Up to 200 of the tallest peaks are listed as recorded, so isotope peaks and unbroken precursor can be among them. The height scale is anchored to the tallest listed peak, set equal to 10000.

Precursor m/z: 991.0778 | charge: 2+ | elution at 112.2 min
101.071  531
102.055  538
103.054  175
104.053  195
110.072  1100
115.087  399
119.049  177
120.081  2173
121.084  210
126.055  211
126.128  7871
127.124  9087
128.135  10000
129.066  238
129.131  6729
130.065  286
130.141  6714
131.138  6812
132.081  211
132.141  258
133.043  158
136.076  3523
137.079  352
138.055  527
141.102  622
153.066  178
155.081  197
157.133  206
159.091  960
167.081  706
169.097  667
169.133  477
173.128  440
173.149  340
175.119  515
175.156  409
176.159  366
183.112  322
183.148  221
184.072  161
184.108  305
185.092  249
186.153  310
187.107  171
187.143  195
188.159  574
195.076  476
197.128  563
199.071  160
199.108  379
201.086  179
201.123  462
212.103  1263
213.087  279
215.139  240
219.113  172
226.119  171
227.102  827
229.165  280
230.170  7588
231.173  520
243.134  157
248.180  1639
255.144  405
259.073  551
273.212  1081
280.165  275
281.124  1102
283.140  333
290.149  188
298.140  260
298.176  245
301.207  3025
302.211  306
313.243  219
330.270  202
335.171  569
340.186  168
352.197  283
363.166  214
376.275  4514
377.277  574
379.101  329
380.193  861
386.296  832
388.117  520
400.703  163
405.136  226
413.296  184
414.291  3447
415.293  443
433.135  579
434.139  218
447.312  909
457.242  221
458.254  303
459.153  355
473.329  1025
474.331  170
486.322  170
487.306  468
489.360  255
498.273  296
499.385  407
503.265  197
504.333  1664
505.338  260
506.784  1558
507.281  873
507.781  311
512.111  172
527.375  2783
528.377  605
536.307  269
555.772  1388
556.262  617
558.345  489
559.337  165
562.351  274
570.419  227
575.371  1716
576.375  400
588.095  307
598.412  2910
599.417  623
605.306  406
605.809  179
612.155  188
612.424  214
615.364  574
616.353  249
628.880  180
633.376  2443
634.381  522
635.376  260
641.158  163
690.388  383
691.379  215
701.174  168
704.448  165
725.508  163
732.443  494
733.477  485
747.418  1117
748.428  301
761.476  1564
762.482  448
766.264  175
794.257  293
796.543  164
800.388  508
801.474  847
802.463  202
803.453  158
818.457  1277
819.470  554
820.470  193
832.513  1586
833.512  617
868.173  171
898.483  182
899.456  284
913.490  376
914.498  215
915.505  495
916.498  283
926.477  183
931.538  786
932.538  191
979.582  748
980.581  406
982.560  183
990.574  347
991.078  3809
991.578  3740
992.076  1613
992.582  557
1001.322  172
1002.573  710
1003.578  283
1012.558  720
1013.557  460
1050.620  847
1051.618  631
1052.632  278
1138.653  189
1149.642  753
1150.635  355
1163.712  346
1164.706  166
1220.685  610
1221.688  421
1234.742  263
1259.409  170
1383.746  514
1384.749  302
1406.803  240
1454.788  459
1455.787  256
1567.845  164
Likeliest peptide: [TMT6plex]-ALLAYAFALAGDQAK[TMT6plex]
Estimated confidence: near certain, 99%
Monoisotopic mass: 1980.1450 Da; Share of listed intensity explained: 68%; Bond coverage: 13 of 14; Observed mass: 1980.141 Da
Fragment annotation: imm Q (101.071) | imm F (120.081) | imm F iso1 (121.084) | tag reporter (126.128) | tag reporter (127.124) | tag reporter (128.135) | internal AG (129.066) | tag reporter (129.131) | tag reporter (130.141) | tag reporter (131.138) | tag reporter iso1 (132.141) | imm Y (136.076) | imm Y iso1 (137.079) | internal AF (219.113) | intact tag (230.170) | intact tag iso1 (231.173) | a1 (273.212) | internal AFA (290.149) | b1 (301.207) | b1 iso1 (302.211) | y1 (376.275) | y1 iso1 (377.277) | a2 (386.296) | b2 (414.291) | b2 iso1 (415.293) | y2 (447.312) | a3 (499.385) | b3 (527.375) | b3 iso1 (528.377) | y3-NH3 (558.345) | a4 (570.419) | y3 (575.371) | y3 iso1 (576.375) | b4 (598.412) | b4 iso1 (599.417) | a5 (733.477) | y5 (747.418) | y5 iso1 (748.428) | b5 (761.476) | b5 iso1 (762.482) | y6 (818.457) | b6 (832.513) | b6 iso1 (833.512) | y7 (931.538) | y7 iso1 (932.538) | b7 (979.582) | b7 iso1 (980.581) | p-NH3++ (982.560) | p++ (991.078) | p++ iso1 (991.578) | p++ iso2 (992.076) | p++ iso3 (992.582) | y8 (1002.573) | y8 iso1 (1003.578) | b8 (1050.620) | b8 iso1 (1051.618) | y9 (1149.642) | b9 (1163.712) | b9 iso1 (1164.706) | y10 (1220.685) | y10 iso1 (1221.688) | b10 (1234.742) | y11 (1383.746) | y11 iso1 (1384.749) | y12 (1454.788) | y12 iso1 (1455.787)

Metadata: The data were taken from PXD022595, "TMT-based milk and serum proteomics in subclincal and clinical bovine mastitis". Organism(s): Bos taurus. Sample details: material: serum. Digestion protease: trypsin. Instrument = Q Exactive.